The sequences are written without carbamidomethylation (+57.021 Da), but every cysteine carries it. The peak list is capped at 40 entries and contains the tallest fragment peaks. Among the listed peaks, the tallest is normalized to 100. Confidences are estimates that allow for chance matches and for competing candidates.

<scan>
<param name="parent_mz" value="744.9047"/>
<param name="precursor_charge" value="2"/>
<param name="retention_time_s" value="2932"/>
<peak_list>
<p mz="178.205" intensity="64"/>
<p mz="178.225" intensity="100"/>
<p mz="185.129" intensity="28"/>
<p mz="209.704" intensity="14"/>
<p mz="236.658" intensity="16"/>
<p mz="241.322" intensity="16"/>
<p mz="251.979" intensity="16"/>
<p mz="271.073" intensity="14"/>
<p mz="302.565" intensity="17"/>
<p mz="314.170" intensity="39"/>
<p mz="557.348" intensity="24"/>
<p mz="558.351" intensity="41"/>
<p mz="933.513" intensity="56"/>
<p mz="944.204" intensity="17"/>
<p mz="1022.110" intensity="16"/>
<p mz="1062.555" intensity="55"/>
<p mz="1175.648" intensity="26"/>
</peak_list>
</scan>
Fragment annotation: 933.51 is y(7); 1062.56 is y(8); 314.17 is b(3); 185.13 is b(2); 1175.65 is y(9)
Best candidate: IAELESK[+114.0429]TNTLR
Certainty: probable
Calculated mass: 1487.7944 Da
Precursor mass error: +0.3 ppm
Explained intensity: 37%
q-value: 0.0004
Order not fixed by the main ion series: I1-A2, S6-R12

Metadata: Sample from Homo sapiens. Experimental condition: strain: HEK293T; material: cells; genotype: mysterin RING finger mutant (H4014N) overexpression; extract: K-ε-GG ubiquitin remnant peptide enrichment. The enzyme used for digestion was trypsin. Fragmentation was carried out by HCD, with Orbitrap Fusion Lumos as the instrument.